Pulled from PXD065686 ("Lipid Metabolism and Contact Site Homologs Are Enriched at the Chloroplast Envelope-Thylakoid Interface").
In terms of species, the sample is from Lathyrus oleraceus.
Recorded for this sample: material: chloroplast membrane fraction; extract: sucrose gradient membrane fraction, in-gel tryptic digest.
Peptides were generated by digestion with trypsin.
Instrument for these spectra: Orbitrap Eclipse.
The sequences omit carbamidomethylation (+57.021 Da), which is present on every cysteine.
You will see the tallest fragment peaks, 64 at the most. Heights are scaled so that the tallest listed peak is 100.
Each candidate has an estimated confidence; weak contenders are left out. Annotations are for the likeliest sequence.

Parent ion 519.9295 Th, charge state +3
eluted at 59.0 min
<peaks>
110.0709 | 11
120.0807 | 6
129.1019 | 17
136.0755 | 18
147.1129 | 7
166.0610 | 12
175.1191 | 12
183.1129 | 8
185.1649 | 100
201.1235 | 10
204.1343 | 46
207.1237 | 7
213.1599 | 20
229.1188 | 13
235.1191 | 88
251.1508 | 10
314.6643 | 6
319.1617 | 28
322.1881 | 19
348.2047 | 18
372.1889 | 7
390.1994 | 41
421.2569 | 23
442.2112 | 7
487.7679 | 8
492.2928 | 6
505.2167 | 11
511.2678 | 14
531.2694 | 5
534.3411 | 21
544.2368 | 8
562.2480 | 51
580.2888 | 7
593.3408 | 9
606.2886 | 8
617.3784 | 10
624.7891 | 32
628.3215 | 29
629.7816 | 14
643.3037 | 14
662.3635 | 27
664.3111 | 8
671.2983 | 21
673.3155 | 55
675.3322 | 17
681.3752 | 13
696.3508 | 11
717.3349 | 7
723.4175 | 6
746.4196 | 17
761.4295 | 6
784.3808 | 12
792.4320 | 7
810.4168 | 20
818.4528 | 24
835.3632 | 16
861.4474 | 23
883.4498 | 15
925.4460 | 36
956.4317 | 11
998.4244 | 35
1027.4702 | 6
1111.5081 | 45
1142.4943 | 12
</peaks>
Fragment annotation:
147.1129: y1
204.1343: y2
319.1617: y3
390.1994: y4
562.2480: y6
675.3322: y7
835.3632: y8
998.4244: y9
1111.5081: y10
624.7891: y11^2
673.3155: y12^2
213.1599: b2
723.4175: b6
883.4498: b7
129.1019: y1-H2O
372.1889: y4-H2O
544.2368: y6-H2O
664.3111: y12-H2O^2
185.1649: a2
207.1237: internal-PH-CO
235.1191: internal-PH
251.1508: internal-HL
348.2047: internal-PHL
511.2678: internal-PHLY
671.2983: internal-PHLYC
784.3808: internal-PHLYCI
110.0709: imm H
136.0755: imm Y
Call: LVPHLYCIGDAN(deam)GK
Assignment confidence: high
Molecular formula: C69H108N18O21S; Calculated monoisotopic mass: 1556.7657 Da; Precursor error: +0.6 ppm; Share of listed intensity explained: 61%; Bond coverage: 11 of 13; Neutral mass: 1556.767 Da; Residues the ladder does not order: L1-V2, G9-D10